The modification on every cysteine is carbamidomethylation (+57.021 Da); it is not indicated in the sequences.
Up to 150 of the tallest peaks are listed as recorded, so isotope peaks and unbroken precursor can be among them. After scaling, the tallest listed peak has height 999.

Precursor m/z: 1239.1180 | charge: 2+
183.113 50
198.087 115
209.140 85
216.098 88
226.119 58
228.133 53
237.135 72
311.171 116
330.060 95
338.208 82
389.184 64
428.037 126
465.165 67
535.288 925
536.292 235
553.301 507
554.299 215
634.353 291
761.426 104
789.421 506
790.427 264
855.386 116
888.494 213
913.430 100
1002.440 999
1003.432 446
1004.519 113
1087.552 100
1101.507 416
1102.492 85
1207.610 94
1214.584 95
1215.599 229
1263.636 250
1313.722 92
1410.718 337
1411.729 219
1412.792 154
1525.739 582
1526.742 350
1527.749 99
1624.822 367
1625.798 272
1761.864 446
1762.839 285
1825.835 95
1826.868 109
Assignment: [-17.0265]-QLINTVHVDM[+15.9949]LIVPLRDEEDE
Confidence: 90%
Also possible: none
PTMs: cyclisation to pyroglutamate on the N-terminus and oxidation on M10
Monoisotopic mass: 2476.2156 Da
Mass error: +2.4 ppm
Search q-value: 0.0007
Protein: Universal stress protein (uspA, A0A927HTI4)
Species: Klebsiella pneumoniae
Precursor neutral mass: 2476.221 Da
Residues whose order the peaks leave open: Q1-I3, N4-T5, D9-L11, P14-E21
Peaks accounted for:
m/z 198.087: internal-NT-H2O
m/z 209.140: internal-VH-CO
m/z 216.098: internal-NT
m/z 228.133: internal-IN
m/z 237.135: internal-VH
m/z 338.208: b3
m/z 535.288: b5-H2O
m/z 536.292: b5-H2O isotope
m/z 553.301: b5
m/z 634.353: b6-H2O
m/z 761.426: a7
m/z 789.421: b7
m/z 790.427: b7 isotope
m/z 888.494: b8
m/z 913.430: y15++
m/z 1002.440: y8
m/z 1101.507: y9
m/z 1214.584: y10
m/z 1263.636: b11
m/z 1410.718: y12-CH4SO
m/z 1411.729: y12-CH4SO isotope
m/z 1525.739: y13-CH4SO
m/z 1526.742: y13-CH4SO isotope
m/z 1527.749: y13-CH4SO 2nd isotope
m/z 1761.864: y15-CH4SO
m/z 1825.835: y15

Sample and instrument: The origin of the sample is Klebsiella pneumoniae. Phosphoproteomics of bacteria using a phosphopeptide enrichment protocol designed to identify over 1000 phosphopeptides from a single bacterial sample, used to define serine/threonine phosphorylation motifs. Experimental condition: extract: phosphopeptide enrichment. Proteins were proteolysed with trypsin. Measured on TripleTOF 5600.